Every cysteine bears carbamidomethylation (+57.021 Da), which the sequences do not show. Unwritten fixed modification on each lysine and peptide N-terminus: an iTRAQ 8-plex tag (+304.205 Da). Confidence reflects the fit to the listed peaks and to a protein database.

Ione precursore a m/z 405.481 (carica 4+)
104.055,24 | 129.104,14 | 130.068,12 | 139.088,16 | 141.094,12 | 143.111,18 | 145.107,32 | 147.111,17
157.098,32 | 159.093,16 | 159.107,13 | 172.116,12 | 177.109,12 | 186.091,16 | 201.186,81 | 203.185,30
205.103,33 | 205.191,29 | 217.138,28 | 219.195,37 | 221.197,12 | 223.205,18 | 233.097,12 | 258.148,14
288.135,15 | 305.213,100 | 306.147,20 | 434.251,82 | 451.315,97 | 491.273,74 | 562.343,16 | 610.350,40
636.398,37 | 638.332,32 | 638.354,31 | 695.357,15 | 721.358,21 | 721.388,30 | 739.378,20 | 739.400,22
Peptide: EGFTMIGQK
P(correct): 99%
Competing matches: none found
Monoisotopic mass: 1617.9010 Da
Bond coverage: 6 of 8
Protein match: Sushi domain-containing protein (CFH, A0ABI7ZF47)
Protein's organism: Felis catus
Fragment annotation: immonium M (104.055) | tag ion (305.213) | b1 (434.251) | y1 (451.315) | b2 (491.273) | y2-NH3 (562.343) | a3 (610.350) | y3 (636.398) | b3 (638.354) | b4-H2O (721.388) | b4 (739.400)

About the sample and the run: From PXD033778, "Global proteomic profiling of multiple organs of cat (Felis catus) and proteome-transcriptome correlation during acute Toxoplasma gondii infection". Sample from Felis catus. The sample: time: 7 days post-infection. Protein cleavage by trypsin. Instrument: TripleTOF 5600.